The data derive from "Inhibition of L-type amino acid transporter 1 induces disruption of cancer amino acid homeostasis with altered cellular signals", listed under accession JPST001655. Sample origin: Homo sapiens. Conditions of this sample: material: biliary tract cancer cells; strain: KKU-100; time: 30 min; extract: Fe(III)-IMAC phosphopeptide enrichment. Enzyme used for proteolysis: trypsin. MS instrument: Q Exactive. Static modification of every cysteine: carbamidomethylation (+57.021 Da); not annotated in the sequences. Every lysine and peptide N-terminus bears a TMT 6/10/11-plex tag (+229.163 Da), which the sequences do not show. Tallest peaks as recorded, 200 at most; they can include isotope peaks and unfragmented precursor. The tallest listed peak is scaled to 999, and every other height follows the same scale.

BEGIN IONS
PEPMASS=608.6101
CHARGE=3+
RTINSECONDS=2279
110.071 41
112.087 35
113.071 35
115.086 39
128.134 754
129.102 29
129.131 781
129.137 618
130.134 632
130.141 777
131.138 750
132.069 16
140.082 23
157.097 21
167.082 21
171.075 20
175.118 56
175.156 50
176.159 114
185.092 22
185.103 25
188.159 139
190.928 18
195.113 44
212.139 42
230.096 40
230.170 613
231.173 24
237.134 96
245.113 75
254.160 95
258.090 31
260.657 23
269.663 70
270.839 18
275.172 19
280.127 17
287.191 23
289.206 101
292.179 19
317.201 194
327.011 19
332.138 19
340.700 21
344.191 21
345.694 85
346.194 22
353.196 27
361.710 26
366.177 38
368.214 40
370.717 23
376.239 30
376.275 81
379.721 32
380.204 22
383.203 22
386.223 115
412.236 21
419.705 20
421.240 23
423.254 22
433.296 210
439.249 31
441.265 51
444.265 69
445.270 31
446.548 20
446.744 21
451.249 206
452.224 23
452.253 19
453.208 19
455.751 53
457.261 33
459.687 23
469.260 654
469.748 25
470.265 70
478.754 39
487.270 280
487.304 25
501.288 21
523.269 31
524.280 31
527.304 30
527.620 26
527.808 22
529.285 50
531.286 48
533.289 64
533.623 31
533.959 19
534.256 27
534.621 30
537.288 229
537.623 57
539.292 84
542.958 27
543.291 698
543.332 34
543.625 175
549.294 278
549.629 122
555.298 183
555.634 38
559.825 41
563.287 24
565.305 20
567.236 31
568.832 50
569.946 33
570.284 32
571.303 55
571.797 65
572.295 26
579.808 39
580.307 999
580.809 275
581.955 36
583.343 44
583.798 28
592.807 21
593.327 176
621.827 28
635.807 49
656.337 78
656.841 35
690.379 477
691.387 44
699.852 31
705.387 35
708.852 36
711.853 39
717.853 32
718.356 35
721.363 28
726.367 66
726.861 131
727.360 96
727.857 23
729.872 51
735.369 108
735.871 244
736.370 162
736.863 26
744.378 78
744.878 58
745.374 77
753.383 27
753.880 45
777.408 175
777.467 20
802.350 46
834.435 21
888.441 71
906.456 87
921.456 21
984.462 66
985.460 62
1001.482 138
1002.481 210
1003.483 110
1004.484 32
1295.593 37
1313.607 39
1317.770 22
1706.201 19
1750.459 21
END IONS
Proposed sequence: SS(+79.97)T(+79.97)PRESPCGK (high); alternatively SS(+79.97)TPRES(+79.97)PCGK (very low)
PTMs: phosphorylation on S2 and phosphorylation on T3; Monoisotopic mass: 1822.8092 Da; Share of listed intensity explained: 50%; Bonds covered: 8 of 10; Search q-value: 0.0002; Neutral mass: 1822.808 Da; Stretches of unproven order: S2-T3, P4-R5
Fragment annotation under the best match: 580.307 = y8++, 129.131 = tag reporter, 130.141 = tag reporter, 128.134 = tag reporter, 131.138 = tag reporter, 130.134 = tag reporter, 129.137 = tag reporter, 230.170 = tag ion, 690.379 = y4, 580.809 = y8++ isotope, 433.296 = y2, 317.201 = b1, 593.327 = y3, 777.408 = y5, 386.223 = b2-H3PO4, 289.206 = a1, 906.456 = y6, 345.694 = y4++, 376.275 = y1, 888.441 = y6-H2O, 571.797 = y8-NH3++, 571.303 = y8-H2O++, 691.387 = y4 isotope, 112.087 = immonium R-NH3, 567.236 = b3-H3PO4, 523.269 = y7-NH3++, 621.827 = y9-H3PO4++, 572.295 = y8-NH3++ isotope, 231.173 = tag ion isotope, 459.687 = b5++, 380.204 = y5-H2O++, 383.203 = internal PRE, 346.194 = y4++ isotope